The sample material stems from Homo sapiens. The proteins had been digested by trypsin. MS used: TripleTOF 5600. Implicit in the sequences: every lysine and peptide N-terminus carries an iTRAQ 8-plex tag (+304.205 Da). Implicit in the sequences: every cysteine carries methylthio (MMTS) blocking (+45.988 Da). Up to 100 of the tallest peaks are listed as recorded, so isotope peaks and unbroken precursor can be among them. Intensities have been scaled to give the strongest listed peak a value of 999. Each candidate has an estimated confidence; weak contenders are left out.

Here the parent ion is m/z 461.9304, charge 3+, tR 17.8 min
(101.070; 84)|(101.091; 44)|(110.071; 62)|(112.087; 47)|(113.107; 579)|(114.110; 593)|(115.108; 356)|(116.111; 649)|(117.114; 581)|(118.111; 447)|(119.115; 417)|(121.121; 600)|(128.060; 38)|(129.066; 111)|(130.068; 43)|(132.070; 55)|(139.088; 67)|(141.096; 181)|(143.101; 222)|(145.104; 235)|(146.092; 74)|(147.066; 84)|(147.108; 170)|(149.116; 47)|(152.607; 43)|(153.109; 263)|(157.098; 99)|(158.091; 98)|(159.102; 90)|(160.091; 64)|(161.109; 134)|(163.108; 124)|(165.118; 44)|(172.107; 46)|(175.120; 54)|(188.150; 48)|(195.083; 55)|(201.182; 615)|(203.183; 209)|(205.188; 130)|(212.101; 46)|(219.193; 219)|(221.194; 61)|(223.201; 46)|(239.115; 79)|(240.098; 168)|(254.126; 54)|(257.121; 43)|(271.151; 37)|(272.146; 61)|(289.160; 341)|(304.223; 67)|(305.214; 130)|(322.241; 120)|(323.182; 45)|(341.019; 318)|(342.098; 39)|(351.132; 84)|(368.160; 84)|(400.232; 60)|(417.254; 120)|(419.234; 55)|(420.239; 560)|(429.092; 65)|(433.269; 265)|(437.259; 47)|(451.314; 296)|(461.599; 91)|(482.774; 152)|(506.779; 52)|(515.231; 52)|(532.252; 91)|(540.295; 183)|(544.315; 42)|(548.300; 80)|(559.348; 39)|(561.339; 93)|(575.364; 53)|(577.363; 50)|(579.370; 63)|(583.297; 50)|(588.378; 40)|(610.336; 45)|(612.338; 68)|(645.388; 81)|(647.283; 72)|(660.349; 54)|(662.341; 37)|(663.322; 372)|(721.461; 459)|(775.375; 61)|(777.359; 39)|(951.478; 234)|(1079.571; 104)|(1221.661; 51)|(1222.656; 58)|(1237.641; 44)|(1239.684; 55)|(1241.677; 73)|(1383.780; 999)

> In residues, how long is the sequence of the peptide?
It contains 7 residues.

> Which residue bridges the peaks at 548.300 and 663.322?
The match is aspartate (D): gap 115.022, residue mass 115.027.

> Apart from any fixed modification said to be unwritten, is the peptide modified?
No, none to report.

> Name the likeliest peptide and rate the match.
* DQDGGRK, fairly confident

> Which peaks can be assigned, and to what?
mz,ion
1383.780,precursor
116.111,tag reporter
121.121,tag reporter
114.110,tag reporter
117.114,tag reporter
113.107,tag reporter
420.239,b1
721.461,y4
118.111,tag reporter
119.115,tag reporter
663.322,b3
115.108,tag reporter
451.314,y1
482.774,y6 2+
305.214,cleaved tag
101.070,imm(Q)
548.300,b2
112.087,imm(R-NH3)
777.359,b5

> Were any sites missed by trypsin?
n = 1; after R6.

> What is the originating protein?
Small ribosomal subunit protein eS19 (RPS19, P39019), residues 116 to 122.

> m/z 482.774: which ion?
It is y6 2+ at m/z 482.774: the last 6 residues (QDGGRK), charge 2+.

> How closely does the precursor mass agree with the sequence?
The calculated m/z comes out at 461.9315, for an error of -2.4 ppm.